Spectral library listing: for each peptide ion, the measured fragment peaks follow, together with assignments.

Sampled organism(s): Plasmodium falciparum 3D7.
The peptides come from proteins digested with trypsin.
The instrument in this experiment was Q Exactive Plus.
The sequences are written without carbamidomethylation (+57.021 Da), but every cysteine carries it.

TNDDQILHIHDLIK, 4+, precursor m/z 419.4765
101.071 | 26 (Q immonium);
110.072 | 91 (H immonium);
120.081 | 24;
129.066 | 38;
129.102 | 78 (y1-H2O);
130.086 | 73 (y1-NH3);
147.113 | 100 (y1);
171.076 | 18;
185.056 | 39;
197.129 | 23;
203.067 | 18 (int DD-CO);
216.098 | 32 (b2);
223.156 | 34 (int LH-CO);
231.061 | 17 (int DD);
234.124 | 20;
244.093 | 17 (int DQ);
251.150 | 71 (int LH);
260.197 | 32 (y2);
261.156 | 24;
324.192 | 25;
363.239 | 31;
364.234 | 28 (int ILH);
366.177 | 26 (int IHD);
373.281 | 30 (y3);
404.908 | 28;
417.246 | 84;
438.259 | 88 (y7++);
479.261 | 27 (int IHDL);
488.309 | 28 (y4);
494.801 | 73 (y8++);
515.331 | 21;
516.315 | 49;
551.343 | 30 (y9++);
606.860 | 46 (y10-NH3++);
616.318 | 33;
625.367 | 54 (y5);
628.416 | 19;
729.405 | 31;
738.451 | 63 (y6);
875.512 | 23 (y7)
Probability correct: 99%

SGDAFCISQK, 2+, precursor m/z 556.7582
110.072 | 11;
117.066 | 23 (a2);
120.081 | 36 (F immonium);
129.103 | 39 (y1-H2O);
130.087 | 18 (y1-NH3);
133.044 | 7 (C(cam) immonium);
136.076 | 17;
145.061 | 54 (b2);
147.113 | 33 (y1);
159.077 | 11 (int DA-CO);
183.113 | 9;
187.072 | 8 (int DA);
188.103 | 12 (int SQ-CO);
200.140 | 27;
216.098 | 11 (int SQ);
219.113 | 7 (int AF);
244.093 | 8 (int GDA);
246.128 | 9;
258.145 | 15 (y2-NH3);
260.088 | 100 (b3);
275.172 | 9 (y2);
303.131 | 9 (a4);
308.106 | 11 (int FC);
331.125 | 18 (b4);
362.138 | 7;
362.204 | 57 (y3);
379.145 | 7 (int AFC);
415.717 | 10;
428.289 | 7;
432.188 | 9;
464.243 | 44;
475.289 | 25 (y4);
635.319 | 70 (y5);
705.395 | 12;
753.391 | 11;
782.388 | 74 (y6);
830.427 | 11;
853.425 | 35 (y7);
927.484 | 8;
968.455 | 19 (y8)
Probability correct: 99%

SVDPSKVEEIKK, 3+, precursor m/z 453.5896
114.092 | 10;
116.071 | 4;
120.081 | 6;
129.103 | 36 (y1-H2O);
130.087 | 7 (y1-NH3);
136.076 | 5;
143.082 | 3;
147.113 | 13 (y1);
159.113 | 100 (a2);
161.093 | 3;
171.077 | 4;
173.129 | 6;
175.120 | 5;
185.093 | 8 (int PS);
187.108 | 22 (b2);
189.088 | 3;
199.183 | 4;
213.087 | 3 (int DP);
216.135 | 4 (int SK);
275.209 | 7 (y2);
302.136 | 4 (b3);
313.187 | 4 (int PSK);
375.199 | 8;
388.291 | 3 (y3);
480.788 | 5 (y8++);
488.285 | 4;
520.312 | 5 (y9-H2O++);
529.318 | 43 (y9++);
578.324 | 4 (y10-NH3++);
586.831 | 20 (y10++);
587.992 | 3;
588.327 | 12;
646.376 | 6 (y5);
648.311 | 6;
719.348 | 12;
745.445 | 10 (y6);
783.424 | 4;
873.540 | 3 (y7);
898.461 | 4;
960.572 | 7 (y8)
Probability correct: 99%

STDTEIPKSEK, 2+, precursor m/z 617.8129
110.072 | 25;
116.071 | 14;
129.103 | 53 (y1-H2O);
132.013 | 5;
132.077 | 18;
143.082 | 20;
144.077 | 28;
147.113 | 15 (y1);
161.093 | 23 (a2);
171.077 | 19 (b2-H2O);
175.120 | 5;
189.087 | 23 (b2);
199.071 | 5 (int TD-H2O);
209.140 | 17;
217.082 | 5 (int TD);
226.083 | 13;
226.155 | 15 (int PK);
231.099 | 6 (int TE);
237.134 | 6;
243.109 | 30;
286.103 | 17 (b3-H2O);
304.114 | 6 (b3);
363.189 | 14 (y3);
387.153 | 6 (b4-H2O);
405.162 | 5 (b4);
466.259 | 7 (y8++);
498.183 | 5;
516.194 | 14 (b5-H2O);
534.207 | 5 (b5);
570.324 | 8 (y5-H2O);
588.336 | 100 (y5);
608.806 | 5 (parent-H2O++);
701.418 | 29 (y6);
803.903 | 6;
830.463 | 17 (y7);
878.342 | 33;
931.509 | 17 (y8);
933.423 | 7;
991.428 | 20;
1046.542 | 38 (y9)
Probability correct: 99%

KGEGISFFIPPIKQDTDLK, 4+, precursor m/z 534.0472
103.055 | 6;
120.081 | 100 (F immonium);
129.103 | 30 (y1-H2O);
130.087 | 9 (y1-NH3);
136.076 | 12;
147.113 | 18 (y1);
171.113 | 12 (int GI);
183.150 | 9 (int IP-CO);
207.113 | 8;
211.145 | 6 (int IP);
215.139 | 6;
217.134 | 4;
233.166 | 11;
242.186 | 5 (y2-H2O);
260.197 | 38 (y2);
295.145 | 5 (int FF);
372.189 | 6 (b4);
385.553 | 9 (y10+++);
448.232 | 7;
453.267 | 5;
453.602 | 6;
457.278 | 5 (a5);
476.273 | 7 (y4);
485.273 | 12 (b5);
529.299 | 20 (y9++);
554.295 | 9 (b6-H2O);
572.306 | 12 (b6);
577.826 | 91 (y10++);
634.367 | 5 (y11++);
679.393 | 12;
701.359 | 5 (b7-H2O);
719.372 | 28 (b7);
798.404 | 5;
847.453 | 8 (y7);
848.440 | 7 (b8-H2O);
866.443 | 31 (b8);
895.454 | 22;
1008.537 | 6;
1057.593 | 13 (y9);
1154.644 | 7 (y10)
Probability correct: 99%